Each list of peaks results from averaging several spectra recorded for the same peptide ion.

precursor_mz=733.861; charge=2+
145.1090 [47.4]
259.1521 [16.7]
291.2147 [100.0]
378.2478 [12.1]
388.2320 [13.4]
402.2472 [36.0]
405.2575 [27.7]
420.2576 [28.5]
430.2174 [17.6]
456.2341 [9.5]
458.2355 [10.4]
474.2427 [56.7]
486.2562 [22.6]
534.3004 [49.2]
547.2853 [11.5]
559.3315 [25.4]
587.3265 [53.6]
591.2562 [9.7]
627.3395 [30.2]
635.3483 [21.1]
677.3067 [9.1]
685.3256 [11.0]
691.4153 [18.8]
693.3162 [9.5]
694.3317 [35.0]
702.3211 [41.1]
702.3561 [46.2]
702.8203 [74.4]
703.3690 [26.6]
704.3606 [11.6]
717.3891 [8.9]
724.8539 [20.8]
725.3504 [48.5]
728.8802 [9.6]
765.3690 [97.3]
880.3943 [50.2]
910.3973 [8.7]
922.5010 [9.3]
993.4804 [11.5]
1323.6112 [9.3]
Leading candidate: [+144.1021]-NTNLDAC[+57.0215]NEK[+144.1021], high, 99%
Modifications: an iTRAQ 4-plex tag on the N-terminus, carbamidomethylation on C7 and an iTRAQ 4-plex tag on K10; Elemental formula: C53[13C]6H99N17[15N]2O22S; Calculated mass: 1465.7075 Da
Peak identities: 145.1090 is cleaved tag, 259.1521 is b1, 291.2147 is y1, 402.2472 is y2-H2O, 420.2576 is y2, 456.2341 is b3-H2O, 474.2427 is b3, 534.3004 is y3, 559.3315 is a4, 587.3265 is b4, 677.3067 is y4-NH3, 685.3256 is b5-NH3, 694.3317 is y4, 702.3561 is b5, 703.3690 is b5 isotope, 704.3606 is b5 2nd isotope, 724.8539 is precursor-H2O^2+, 725.3504 is precursor-NH3^2+, 765.3690 is y5, 880.3943 is y6, 993.4804 is y7

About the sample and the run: The sample originates from Plasmodium falciparum. Spectra were acquired by HCD fragmentation.